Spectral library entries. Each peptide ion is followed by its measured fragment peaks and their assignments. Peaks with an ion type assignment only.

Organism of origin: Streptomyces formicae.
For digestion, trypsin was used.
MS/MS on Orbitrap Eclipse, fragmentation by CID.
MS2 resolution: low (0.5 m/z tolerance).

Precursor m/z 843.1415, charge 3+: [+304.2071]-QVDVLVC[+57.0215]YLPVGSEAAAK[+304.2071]
(451.4, 845) = y1+
(452.3, 231) = y1+ M+1
(514.4, 174) = b2-H2O+
(522.4, 852) = y2+
(523.4, 146) = y2+ M+1
(558.4, 42) = y9-H2O++
(559.8, 138) = b7++
(567.4, 385) = y9++
(593.4, 465) = y3+
(594.3, 159) = y3+ M+1
(623.8, 62) = y10++
(664.4, 389) = y4+
(665.5, 144) = y4+ M+1
(697.9, 416) = b9++
(728.5, 91) = b4-H2O+
(746.5, 156) = b4+
(785.8, 209) = y12++
(793.5, 90) = y5+
(796.4, 105) = b11++
(824.4, 45) = b12++
(859.5, 84) = b5+
(868.4, 93) = b13++
(880.5, 79) = y6+
(881.5, 51) = y6+ M+1
(923.5, 188) = b14-H2O++
(937.5, 138) = y7+
(938.6, 62) = y7+ M+1
(940.6, 73) = b6-H2O+
(958.6, 437) = b6+
(968.5, 324) = b15++
(1004.0, 568) = b16++
(1039.5, 621) = b17++
(1118.6, 68) = b7+
(1133.6, 660) = y9+
(1134.6, 494) = y9+ M+1
(1246.6, 55) = y10+
(1281.7, 236) = b8+
(1282.7, 214) = b8+ M+1
(1394.7, 1000) = b9+
(1395.7, 923) = b9+ M+1
(1590.8, 84) = b11+
(1591.8, 70) = b11+ M+1
Confidence: 99%

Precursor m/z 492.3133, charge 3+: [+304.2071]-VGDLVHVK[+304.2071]
(344.2, 781) = y3++
(393.7, 86) = y4++
(450.3, 550) = y5++
(451.3, 828) = y1+
(452.3, 93) = y1+ M+1
(463.2, 1000) = b6++
(512.9, 306) = b7++
(550.4, 565) = y2+
(551.4, 80) = y2+ M+1
(576.4, 268) = b3+
(577.4, 39) = b3+ M+1
(687.5, 130) = y3+
(788.5, 624) = b5+
(789.5, 117) = b5+ M+1
Confidence: 99%

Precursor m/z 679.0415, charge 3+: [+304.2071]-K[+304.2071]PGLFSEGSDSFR
(369.3, 844) = b1++
(409.2, 840) = y3+
(410.2, 96) = y3+ M+1
(502.8, 284) = b4++
(576.4, 319) = b5++
(649.9, 289) = y12++
(668.3, 240) = y6+
(669.3, 93) = y6+ M+1
(737.4, 232) = b1+
(756.5, 100) = b9++
(797.4, 130) = y7+
(814.0, 1000) = b10++
(857.4, 103) = b11++
(884.3, 172) = y8+
(1031.4, 227) = y9+
(1201.6, 127) = y11+
(1298.6, 776) = y12+
(1299.6, 456) = y12+ M+1
Confidence: 99%

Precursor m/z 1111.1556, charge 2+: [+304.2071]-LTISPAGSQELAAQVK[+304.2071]
(390.4, 46) = a1+
(418.3, 192) = b1+
(451.3, 286) = y1+
(452.3, 16) = y1+ M+1
(501.4, 53) = b2-H2O+
(519.4, 205) = b2+
(550.4, 193) = y2+
(604.4, 60) = a3+
(614.4, 110) = b3-H2O+
(632.5, 349) = b3+
(633.5, 30) = b3+ M+1
(660.5, 42) = y3-H2O+
(661.5, 67) = y3-NH3+
(678.5, 178) = y3+
(691.5, 31) = a4+
(701.5, 79) = b4-H2O+
(719.5, 534) = b4+
(720.5, 42) = b4+ M+1
(749.5, 292) = y4+
(750.4, 25) = y4+ M+1
(752.0, 25) = y12++
(820.5, 273) = y5+
(821.5, 21) = y5+ M+1
(887.6, 159) = b6+
(888.6, 23) = b6+ M+1
(933.6, 176) = y6+
(934.7, 17) = y6+ M+1
(944.6, 82) = b7+
(1013.6, 25) = b8-H2O+
(1031.6, 98) = b8+
(1044.7, 23) = y7-H2O+
(1062.7, 145) = y7+
(1141.6, 24) = b9-H2O+
(1159.7, 89) = b9+
(1173.7, 32) = y8-NH3+
(1190.7, 74) = y8+
(1277.8, 90) = y9+
(1288.7, 243) = b10+
(1289.7, 34) = b10+ M+1
(1334.8, 257) = y10+
(1335.7, 41) = y10+ M+1
(1401.8, 319) = b11+
(1402.8, 58) = b11+ M+1
(1405.8, 57) = y11+
(1454.8, 23) = b12-H2O+
(1472.9, 417) = b12+
(1473.9, 71) = b12+ M+1
(1484.9, 42) = y12-H2O+
(1502.9, 1000) = y12+
(1503.8, 178) = y12+ M+1
(1525.9, 19) = b13-H2O+
(1543.9, 334) = b13+
(1544.9, 62) = b13+ M+1
(1571.8, 53) = y13-H2O+
(1589.9, 852) = y13+
(1590.9, 154) = y13+ M+1
(1653.9, 17) = b14-H2O+
(1671.9, 294) = b14+
(1672.9, 64) = b14+ M+1
(1702.9, 145) = y14+
(1704.0, 30) = y14+ M+1
(1752.9, 32) = b15-H2O+
(1771.0, 433) = b15+
(1772.0, 96) = b15+ M+1
(1786.0, 25) = y15-H2O+
(1804.0, 309) = y15+
(1805.0, 70) = y15+ M+1
Confidence: 99%